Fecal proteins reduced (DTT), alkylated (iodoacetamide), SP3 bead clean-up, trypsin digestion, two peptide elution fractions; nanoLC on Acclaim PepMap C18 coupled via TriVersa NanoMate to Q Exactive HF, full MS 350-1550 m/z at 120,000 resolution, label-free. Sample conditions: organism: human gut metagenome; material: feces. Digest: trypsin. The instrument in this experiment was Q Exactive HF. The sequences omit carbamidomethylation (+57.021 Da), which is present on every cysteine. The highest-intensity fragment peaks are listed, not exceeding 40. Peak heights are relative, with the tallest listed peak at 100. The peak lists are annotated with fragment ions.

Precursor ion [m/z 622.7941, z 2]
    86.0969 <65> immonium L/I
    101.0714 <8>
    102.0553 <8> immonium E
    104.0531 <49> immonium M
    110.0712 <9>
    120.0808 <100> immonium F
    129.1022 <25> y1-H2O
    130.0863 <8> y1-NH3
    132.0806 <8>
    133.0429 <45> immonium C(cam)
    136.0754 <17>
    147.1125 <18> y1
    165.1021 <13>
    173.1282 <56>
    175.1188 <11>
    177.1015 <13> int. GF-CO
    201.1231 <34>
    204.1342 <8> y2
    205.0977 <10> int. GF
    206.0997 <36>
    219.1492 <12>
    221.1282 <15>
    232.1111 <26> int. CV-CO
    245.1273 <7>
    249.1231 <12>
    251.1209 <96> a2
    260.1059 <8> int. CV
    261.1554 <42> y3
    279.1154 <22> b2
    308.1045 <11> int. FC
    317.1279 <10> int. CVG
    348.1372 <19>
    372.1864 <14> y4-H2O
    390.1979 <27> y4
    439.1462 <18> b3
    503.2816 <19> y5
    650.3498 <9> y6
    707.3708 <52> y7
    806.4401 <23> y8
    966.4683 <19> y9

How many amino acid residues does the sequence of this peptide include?
Length: 11 residues.

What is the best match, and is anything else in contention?
MFCVGFLEGGK
How sure: 0.99
Alternative assignments: none close

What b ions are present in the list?
b2 and b3.

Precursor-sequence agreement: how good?
Computed m/z 622.7938, giving +0.6 ppm error.

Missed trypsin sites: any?
Zero missed sites.

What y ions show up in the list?
y1, y2, y3, y4, y5, y6, y7, y8 and y9.